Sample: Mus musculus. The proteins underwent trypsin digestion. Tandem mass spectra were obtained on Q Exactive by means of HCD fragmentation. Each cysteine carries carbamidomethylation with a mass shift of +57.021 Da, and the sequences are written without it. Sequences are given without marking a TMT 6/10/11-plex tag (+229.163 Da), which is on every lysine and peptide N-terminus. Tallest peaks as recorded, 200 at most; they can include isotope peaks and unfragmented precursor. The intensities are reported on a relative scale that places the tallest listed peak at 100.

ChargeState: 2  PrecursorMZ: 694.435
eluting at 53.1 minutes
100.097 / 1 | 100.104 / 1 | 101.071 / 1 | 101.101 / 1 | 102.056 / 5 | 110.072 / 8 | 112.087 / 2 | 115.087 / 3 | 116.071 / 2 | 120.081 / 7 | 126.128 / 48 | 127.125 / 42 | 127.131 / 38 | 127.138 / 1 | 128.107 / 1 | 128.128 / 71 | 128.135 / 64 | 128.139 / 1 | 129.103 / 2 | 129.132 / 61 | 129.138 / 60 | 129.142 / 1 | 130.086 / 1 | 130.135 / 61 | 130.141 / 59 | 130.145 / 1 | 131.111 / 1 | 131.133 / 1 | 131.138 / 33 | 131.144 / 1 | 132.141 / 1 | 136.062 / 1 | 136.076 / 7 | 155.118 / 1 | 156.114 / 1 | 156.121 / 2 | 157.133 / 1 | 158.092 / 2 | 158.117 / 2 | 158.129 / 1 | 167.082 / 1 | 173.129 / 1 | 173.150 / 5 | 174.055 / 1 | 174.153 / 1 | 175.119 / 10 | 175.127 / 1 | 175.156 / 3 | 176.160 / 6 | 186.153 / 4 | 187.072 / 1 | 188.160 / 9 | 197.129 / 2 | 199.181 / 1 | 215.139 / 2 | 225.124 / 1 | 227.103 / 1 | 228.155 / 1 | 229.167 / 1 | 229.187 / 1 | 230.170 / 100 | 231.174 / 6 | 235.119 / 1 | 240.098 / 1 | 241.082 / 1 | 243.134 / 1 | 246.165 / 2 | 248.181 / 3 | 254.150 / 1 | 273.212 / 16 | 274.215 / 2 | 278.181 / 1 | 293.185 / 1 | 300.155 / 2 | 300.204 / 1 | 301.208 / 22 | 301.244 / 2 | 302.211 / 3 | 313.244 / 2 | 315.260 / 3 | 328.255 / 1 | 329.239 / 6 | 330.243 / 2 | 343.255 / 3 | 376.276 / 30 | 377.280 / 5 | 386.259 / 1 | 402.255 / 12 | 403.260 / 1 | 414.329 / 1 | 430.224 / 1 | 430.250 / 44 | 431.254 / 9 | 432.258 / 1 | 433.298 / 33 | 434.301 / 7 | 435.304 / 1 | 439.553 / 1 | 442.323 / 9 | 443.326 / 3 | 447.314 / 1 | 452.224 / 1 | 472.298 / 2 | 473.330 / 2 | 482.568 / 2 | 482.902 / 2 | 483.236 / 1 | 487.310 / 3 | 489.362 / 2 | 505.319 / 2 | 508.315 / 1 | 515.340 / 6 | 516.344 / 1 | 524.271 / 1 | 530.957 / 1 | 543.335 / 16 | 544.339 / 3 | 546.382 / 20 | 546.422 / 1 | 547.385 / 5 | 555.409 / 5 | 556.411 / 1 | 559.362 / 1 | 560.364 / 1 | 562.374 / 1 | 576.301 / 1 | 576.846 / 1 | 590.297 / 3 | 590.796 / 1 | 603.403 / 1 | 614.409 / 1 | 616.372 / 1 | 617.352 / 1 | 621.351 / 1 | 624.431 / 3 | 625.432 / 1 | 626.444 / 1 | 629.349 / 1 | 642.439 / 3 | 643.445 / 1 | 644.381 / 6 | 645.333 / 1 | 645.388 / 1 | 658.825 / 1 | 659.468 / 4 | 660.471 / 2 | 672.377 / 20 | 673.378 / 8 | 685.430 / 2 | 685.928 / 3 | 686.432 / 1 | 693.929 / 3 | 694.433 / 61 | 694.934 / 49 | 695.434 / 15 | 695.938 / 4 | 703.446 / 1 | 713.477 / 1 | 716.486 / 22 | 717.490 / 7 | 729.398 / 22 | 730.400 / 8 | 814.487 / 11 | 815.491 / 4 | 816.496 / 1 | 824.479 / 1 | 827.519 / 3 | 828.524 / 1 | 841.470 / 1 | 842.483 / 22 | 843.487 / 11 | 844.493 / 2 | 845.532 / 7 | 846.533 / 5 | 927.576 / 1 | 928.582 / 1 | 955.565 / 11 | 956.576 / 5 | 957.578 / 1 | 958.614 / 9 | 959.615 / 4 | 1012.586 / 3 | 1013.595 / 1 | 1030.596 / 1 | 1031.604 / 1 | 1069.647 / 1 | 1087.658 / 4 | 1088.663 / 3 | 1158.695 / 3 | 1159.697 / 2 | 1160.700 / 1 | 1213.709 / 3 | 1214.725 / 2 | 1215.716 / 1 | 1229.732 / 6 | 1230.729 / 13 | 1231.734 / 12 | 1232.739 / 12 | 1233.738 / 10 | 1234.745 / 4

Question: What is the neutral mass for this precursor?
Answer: Using (m/z − 1.00728) × 2, the mass is 1386.855 Da.

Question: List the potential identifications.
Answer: AELEGLLGK
Assignment confidence: near certain, 99%

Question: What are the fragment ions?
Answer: 376.28 [y1], 433.30 [y2], 546.38 [y3], 659.47 [y4], 716.49 [y5], 845.53 [y6], 958.61 [y7], 1087.66 [y8], 301.21 [b1], 430.25 [b2], 543.34 [b3], 672.38 [b4], 729.40 [b5], 842.48 [b6], 955.57 [b7], 1012.59 [b8], 642.44 [y4-17], 827.52 [y6-18], 1069.65 [y8-18], 824.48 [b6-18], 273.21 [a1], 402.26 [a2], 515.34 [a3], 644.38 [a4], 814.49 [a6], 927.58 [a7], 685.43 [precursor-18^2], 694.43 [precursor^2], 187.07 [internal EG], 215.14 [internal EL-28], 225.12 [internal EL-18], 243.13 [internal EL], 300.16 [internal LEG], 102.06 [immonium E], 230.17 [tag ion], 126.13 [tag reporter], 127.13 [tag reporter], 127.13 [tag reporter], 127.14 [tag reporter], 128.13 [tag reporter], 128.14 [tag reporter], 128.14 [tag reporter], 129.13 [tag reporter], 129.14 [tag reporter], 129.14 [tag reporter], 130.14 [tag reporter], 130.14 [tag reporter], 130.15 [tag reporter], 131.13 [tag reporter], 131.14 [tag reporter], 131.14 [tag reporter], 132.14 [tag reporter isotope], 231.17 [tag ion isotope], 274.22 [a1 isotope], 302.21 [b1 isotope], 377.28 [y1 isotope], 403.26 [a2 isotope], 431.25 [b2 isotope], 432.26 [b2 2nd isotope], 434.30 [y2 isotope], 435.30 [y2 2nd isotope], 516.34 [a3 isotope], 544.34 [b3 isotope], 547.39 [y3 isotope], 643.45 [y4-17 isotope], 645.39 [a4 isotope], 660.47 [y4 isotope], 673.38 [b4 isotope], 685.93 [precursor-18^2 isotope], 686.43 [precursor-18^2 2nd isotope], 694.93 [precursor^2 isotope], 695.43 [precursor^2 2nd isotope], 695.94 [precursor^2 3rd isotope], 717.49 [y5 isotope], 730.40 [b5 isotope], 815.49 [a6 isotope], 816.50 [a6 2nd isotope], 828.52 [y6-18 isotope], 843.49 [b6 isotope], 844.49 [b6 2nd isotope], 846.53 [y6 isotope], 928.58 [a7 isotope], 956.58 [b7 isotope], 957.58 [b7 2nd isotope], 959.62 [y7 isotope], 1013.60 [b8 isotope], 1088.66 [y8 isotope]

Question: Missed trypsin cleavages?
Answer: None were missed.

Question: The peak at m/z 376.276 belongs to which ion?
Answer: For m/z 376.276, the assignment is y1: the last residue (K), charge 1+.

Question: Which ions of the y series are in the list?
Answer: y1, y2, y3, y4, y5, y6, y7 and y8.